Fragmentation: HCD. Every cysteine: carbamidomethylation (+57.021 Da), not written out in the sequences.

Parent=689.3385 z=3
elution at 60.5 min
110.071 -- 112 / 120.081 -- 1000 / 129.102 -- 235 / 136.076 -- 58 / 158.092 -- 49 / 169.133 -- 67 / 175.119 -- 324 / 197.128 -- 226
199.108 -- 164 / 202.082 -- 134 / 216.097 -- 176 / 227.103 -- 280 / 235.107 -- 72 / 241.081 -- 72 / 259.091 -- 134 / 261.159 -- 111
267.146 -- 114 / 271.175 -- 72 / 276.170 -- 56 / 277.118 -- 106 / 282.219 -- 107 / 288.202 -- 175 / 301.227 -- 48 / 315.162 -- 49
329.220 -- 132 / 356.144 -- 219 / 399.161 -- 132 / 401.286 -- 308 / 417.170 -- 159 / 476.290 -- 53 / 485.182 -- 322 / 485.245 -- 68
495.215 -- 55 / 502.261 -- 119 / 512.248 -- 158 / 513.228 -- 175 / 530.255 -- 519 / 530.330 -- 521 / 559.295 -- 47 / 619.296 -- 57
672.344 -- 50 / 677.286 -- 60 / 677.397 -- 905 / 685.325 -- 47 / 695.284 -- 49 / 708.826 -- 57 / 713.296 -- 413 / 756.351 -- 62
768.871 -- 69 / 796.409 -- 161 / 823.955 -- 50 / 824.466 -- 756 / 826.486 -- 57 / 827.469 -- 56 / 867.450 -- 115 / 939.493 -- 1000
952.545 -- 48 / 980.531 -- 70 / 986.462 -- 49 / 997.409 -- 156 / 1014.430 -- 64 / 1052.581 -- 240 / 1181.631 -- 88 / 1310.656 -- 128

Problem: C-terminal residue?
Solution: Arginine, symbol R.

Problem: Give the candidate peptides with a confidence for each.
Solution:
1. TNSNLPEEELDFFEILR	99%

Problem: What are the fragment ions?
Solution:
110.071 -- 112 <?> / 120.081 -- 1000 <F immonium> / 129.102 -- 235 <?> / 136.076 -- 58 <?> / 158.092 -- 49 <y1-NH3> / 169.133 -- 67 <?> / 175.119 -- 324 <y1> / 197.128 -- 226 <?>
199.108 -- 164 <PE-CO internal> / 202.082 -- 134 <NS internal> / 216.097 -- 176 <b2> / 227.103 -- 280 <PE internal> / 235.107 -- 72 <?> / 241.081 -- 72 <EE-H2O internal> / 259.091 -- 134 <EE internal> / 261.159 -- 111 <?>
267.146 -- 114 <?> / 271.175 -- 72 <y2-NH3> / 276.170 -- 56 <?> / 277.118 -- 106 <FE internal> / 282.219 -- 107 <?> / 288.202 -- 175 <y2> / 301.227 -- 48 <?> / 315.162 -- 49 <?>
329.220 -- 132 <?> / 356.144 -- 219 <PEE internal> / 399.161 -- 132 <b4-H2O> / 401.286 -- 308 <y3> / 417.170 -- 159 <b4> / 476.290 -- 53 <?> / 485.182 -- 322 <?> / 485.245 -- 68 <?>
495.215 -- 55 <?> / 502.261 -- 119 <a5> / 512.248 -- 158 <b5-H2O> / 513.228 -- 175 <b5-NH3> / 530.255 -- 519 <b5> / 530.330 -- 521 <y4> / 559.295 -- 47 <?> / 619.296 -- 57 <?>
672.344 -- 50 <?> / 677.286 -- 60 <?> / 677.397 -- 905 <y5> / 685.325 -- 47 <?> / 695.284 -- 49 <?> / 708.826 -- 57 <?> / 713.296 -- 413 <PEEELD internal> / 756.351 -- 62 <b7>
768.871 -- 69 <y12(2+)> / 796.409 -- 161 <?> / 823.955 -- 50 <?> / 824.466 -- 756 <y6> / 826.486 -- 57 <?> / 827.469 -- 56 <?> / 867.450 -- 115 <?> / 939.493 -- 1000 <y7>
952.545 -- 48 <?> / 980.531 -- 70 <?> / 986.462 -- 49 <?> / 997.409 -- 156 <b9-NH3> / 1014.430 -- 64 <b9> / 1052.581 -- 240 <y8> / 1181.631 -- 88 <y9> / 1310.656 -- 128 <y10>

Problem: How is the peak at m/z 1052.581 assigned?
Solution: The peak at m/z 1052.581 comes from y8, that is, the last 8 residues (LDFFEILR), charge 1+.